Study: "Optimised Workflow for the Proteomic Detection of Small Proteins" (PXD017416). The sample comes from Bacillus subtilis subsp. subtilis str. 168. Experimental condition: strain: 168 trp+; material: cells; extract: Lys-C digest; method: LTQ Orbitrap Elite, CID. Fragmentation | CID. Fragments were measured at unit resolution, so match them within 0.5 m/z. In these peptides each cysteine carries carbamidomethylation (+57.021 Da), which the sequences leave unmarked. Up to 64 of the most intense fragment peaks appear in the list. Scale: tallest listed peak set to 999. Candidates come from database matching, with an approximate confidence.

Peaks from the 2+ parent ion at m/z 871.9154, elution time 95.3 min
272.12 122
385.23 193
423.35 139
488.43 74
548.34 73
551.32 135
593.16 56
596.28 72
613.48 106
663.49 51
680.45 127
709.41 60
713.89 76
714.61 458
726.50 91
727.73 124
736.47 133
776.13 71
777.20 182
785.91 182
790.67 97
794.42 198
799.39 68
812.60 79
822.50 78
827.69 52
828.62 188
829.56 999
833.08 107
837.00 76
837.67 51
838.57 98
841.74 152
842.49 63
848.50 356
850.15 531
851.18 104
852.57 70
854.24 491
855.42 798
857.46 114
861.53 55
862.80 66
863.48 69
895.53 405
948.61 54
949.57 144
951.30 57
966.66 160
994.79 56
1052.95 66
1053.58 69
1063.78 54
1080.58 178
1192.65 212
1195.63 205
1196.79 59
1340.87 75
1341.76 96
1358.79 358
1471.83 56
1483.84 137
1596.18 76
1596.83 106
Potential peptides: {"[Carbamyl]-EVIYDNATNEQYLK": 0.90}
Error: +0.2 ppm
Intensity explained: 40%
Bond coverage: 13 of 13
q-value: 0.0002
Species: Bacillus subtilis
Neutral mass: 1741.816 Da
Stretches of unproven order: none
Annotated peaks: 272.12 [b2], 385.23 [b3], 423.35 [y3], 548.34 [b4], 551.32 [y4], 680.45 [y5], 736.47 [y12++], 777.20 [b6 or y13-H2O++], 785.91 [y13++], 794.42 [y6], 848.50 [b7], 895.53 [y7], 948.61 [y8-H2O], 949.57 [b8], 966.66 [y8], 1080.58 [y9], 1192.65 [b10], 1195.63 [y10], 1196.79 [y10 13C], 1340.87 [y11-H2O], 1341.76 [y11-NH3], 1358.79 [y11], 1471.83 [y12], 1483.84 [b12], 1596.83 [b13]